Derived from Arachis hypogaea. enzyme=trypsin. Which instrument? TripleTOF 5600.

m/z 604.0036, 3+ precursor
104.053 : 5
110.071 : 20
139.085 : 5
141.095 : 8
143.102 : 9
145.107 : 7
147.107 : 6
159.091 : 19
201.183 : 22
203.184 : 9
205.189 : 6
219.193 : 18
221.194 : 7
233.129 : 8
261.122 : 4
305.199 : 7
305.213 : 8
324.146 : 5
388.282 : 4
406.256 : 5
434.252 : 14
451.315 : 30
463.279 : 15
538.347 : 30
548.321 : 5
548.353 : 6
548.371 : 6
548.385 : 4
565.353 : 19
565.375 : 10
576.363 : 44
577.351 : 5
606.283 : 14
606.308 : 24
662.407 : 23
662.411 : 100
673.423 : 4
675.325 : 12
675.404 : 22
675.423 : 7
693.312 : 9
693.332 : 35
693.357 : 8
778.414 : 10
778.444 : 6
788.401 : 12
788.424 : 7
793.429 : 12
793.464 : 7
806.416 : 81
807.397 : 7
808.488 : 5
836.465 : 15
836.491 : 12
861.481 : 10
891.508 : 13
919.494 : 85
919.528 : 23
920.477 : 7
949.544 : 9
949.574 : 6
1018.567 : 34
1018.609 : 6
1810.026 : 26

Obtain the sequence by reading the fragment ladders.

For the precursor at m/z 604.0036 in charge state 3+, the neutral mass is 1808.989 Da.

y ladder as read from the C-terminus, with water plus a proton (19.018) as the base:
y1 451.315: +432.297 = K(+304.21)
y2 538.347: +87.032 = S
y3 675.404: +137.057 = H
y4 861.481: +186.077 = W
From the last y ion up to MH+: 948.52 = a stretch that the mass alone does not identify

b series | from N-terminus | start H+ (1.007):
b1 406.256: +405.249 = T with the terminal +304.21
b2 463.279: +57.023 = G
b3 576.363: +113.084 = L/I
b4 673.423: +97.060 = P

The complement of y 861.481 lies 276.10 from b 673.423: possibly E + F

Together the steps give (+304.21)-TGLP{276.10}WHSK(+304.21), with each open stretch written as its mass. Mass does not tell L from I, so L stands for either.

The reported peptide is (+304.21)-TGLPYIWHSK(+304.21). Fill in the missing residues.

276.10 Da is YI, whose residues add up to 276.147.
Whole peptide: calculated 1809.040 Da, measured 1808.989.

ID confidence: 99%
Peaks accounted for: b3 = 576.363 | y2 = 538.347 | y1 = 451.315 | prec = 1810.026 | y3 = 675.404 | imm H = 110.071 | imm W = 159.091 | b2 = 463.279 | y4 = 861.481 | whole tag = 305.213 | a3 = 548.371 | b1 = 406.256 | b4 = 673.423
Probable second peptide in the scan: (+304.21)-EGDSLLVMPNK(+304.21)/3 at m/z 604.33, with y2 = 565.353 | b3 = 606.308 | y3 = 662.411 | b4 = 693.332 | b5 = 806.416 | b6 = 919.494 | b7 = 1018.567